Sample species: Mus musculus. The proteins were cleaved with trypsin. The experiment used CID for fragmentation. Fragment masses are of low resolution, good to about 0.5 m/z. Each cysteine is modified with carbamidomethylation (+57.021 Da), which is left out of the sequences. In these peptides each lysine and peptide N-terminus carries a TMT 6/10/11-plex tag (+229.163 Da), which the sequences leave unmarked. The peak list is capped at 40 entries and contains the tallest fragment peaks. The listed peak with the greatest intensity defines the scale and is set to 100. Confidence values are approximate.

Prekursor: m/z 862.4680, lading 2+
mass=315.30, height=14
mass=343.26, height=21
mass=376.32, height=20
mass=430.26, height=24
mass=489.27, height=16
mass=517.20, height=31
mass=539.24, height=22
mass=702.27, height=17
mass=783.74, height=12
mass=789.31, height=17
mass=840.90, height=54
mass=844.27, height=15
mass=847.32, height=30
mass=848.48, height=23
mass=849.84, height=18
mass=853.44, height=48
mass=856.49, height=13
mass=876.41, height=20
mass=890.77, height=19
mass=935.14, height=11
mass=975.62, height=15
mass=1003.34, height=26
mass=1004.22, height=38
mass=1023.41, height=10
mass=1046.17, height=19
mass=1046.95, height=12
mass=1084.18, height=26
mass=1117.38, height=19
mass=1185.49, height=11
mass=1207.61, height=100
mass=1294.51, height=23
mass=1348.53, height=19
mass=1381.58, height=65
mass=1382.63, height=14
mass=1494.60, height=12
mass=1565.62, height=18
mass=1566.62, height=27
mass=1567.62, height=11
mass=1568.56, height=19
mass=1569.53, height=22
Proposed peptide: ISSPSFSSYYK 99%
Molecular formula: C75[13C]8H124N14[15N]2O23
Theoretical neutral mass: 1722.9234 Da
Mass error: -1.2 ppm
Intensity explained: 52%
Cleavages seen: 9 of 10
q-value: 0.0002
Annotated peaks:
m/z 315.30: a1
m/z 343.26: b1
m/z 376.32: y1
m/z 430.26: b2
m/z 489.27: a3
m/z 517.20: b3
m/z 539.24: y2
m/z 702.27: y3
m/z 789.31: y4
m/z 853.44: precursor-H2O++
m/z 876.41: y5
m/z 1023.41: y6
m/z 1185.49: b9
m/z 1207.61: y8
m/z 1294.51: y9
m/z 1348.53: b10
m/z 1381.58: y10
m/z 1382.63: y10 13C